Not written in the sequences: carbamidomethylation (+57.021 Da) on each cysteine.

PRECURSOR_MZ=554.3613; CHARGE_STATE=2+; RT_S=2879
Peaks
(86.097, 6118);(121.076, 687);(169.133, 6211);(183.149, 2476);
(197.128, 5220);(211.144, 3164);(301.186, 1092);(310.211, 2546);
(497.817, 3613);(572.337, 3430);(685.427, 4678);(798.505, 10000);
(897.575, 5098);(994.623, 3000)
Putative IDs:
  IPVLLASIGPK (0.99)
Modified residues: none
Chemical formula: C53H94N12O13
Precursor mass error: +1.5 ppm
Matched intensity: 99%
Cleavages seen: 6 of 10
Precursor neutral mass: 1106.708 Da
Peak assignments: {"y3": 301.186, "y6": 572.337, "y7": 685.427, "y8": 798.505, "y9": 897.575, "y10": 994.623, "y10(2+)": 497.817, "b2": 211.144, "b3": 310.211, "a2": 183.149, "PV-CO internal": 169.133, "PV internal": 197.128, "imm. L/I": 86.097}

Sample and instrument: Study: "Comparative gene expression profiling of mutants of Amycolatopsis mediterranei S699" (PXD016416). Sample species: Amycolatopsis mediterranei S699. Recorded for this sample: material: cells. Digestion was done with trypsin. The spectra were recorded on Q Exactive.